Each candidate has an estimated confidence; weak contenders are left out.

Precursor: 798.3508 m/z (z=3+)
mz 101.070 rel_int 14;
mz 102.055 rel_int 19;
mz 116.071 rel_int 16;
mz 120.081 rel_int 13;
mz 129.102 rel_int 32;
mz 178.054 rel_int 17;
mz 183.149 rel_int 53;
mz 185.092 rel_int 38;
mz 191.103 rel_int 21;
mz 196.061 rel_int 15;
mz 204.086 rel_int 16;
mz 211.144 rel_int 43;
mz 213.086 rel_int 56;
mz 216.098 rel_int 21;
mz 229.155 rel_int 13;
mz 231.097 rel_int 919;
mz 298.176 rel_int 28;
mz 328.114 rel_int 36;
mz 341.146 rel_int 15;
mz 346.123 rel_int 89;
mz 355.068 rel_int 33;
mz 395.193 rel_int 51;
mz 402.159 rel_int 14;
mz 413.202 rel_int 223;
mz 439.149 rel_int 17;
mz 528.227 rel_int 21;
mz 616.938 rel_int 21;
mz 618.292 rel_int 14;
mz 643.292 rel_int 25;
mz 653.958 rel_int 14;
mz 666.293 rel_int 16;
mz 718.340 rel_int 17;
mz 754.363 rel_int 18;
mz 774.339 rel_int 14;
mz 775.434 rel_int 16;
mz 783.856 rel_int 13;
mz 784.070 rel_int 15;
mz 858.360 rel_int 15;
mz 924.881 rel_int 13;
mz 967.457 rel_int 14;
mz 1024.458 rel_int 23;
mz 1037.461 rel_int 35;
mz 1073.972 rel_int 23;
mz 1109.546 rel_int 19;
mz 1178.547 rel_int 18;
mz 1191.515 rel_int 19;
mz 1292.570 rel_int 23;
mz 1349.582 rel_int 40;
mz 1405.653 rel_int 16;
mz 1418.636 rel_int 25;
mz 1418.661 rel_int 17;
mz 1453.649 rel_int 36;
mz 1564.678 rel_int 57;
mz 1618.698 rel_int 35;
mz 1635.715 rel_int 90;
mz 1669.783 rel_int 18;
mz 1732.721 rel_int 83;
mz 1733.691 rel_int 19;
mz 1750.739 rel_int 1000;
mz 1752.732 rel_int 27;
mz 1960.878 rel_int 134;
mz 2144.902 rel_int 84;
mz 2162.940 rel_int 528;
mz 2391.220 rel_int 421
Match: (-17.03)-QDTEEKSRSFSASQADPLSDPD (90%)
Chemical formula: C98H149N27O43 | Precursor error: +0.1 ppm | Bond coverage: 9 of 21 | Protein: Pro-glucagon (GCG, P01275)
Fragment matches:
b16: 1750.739
y2: 231.097
b20: 2162.940
DPLS internal: 413.202
b18: 1960.878
b15: 1635.715
y3: 346.123
b20-H2O: 2144.902
b16-H2O: 1732.721
b14: 1564.678
y2-H2O: 213.086
PL-CO internal: 183.149
PL internal: 211.144
b12: 1349.582
b3: 328.114
b15-NH3: 1618.698
PLS internal: 298.176
y6: 643.292
b19²⁺: 1024.458
SQ internal: 216.098
y5-H2O: 528.227
imm(E): 102.055
b10: 1191.515
b4-H2O: 439.149
b12-H2O²⁺: 666.293
b14-NH3²⁺: 774.339
imm(Q): 101.070
SQAD internal: 402.159
imm(F): 120.081

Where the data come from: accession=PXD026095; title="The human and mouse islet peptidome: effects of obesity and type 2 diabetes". Species listed for the study: Homo sapiens and Mus musculus. Which protease was used? None; the peptides were measured undigested. MS/MS acquired on Q Exactive.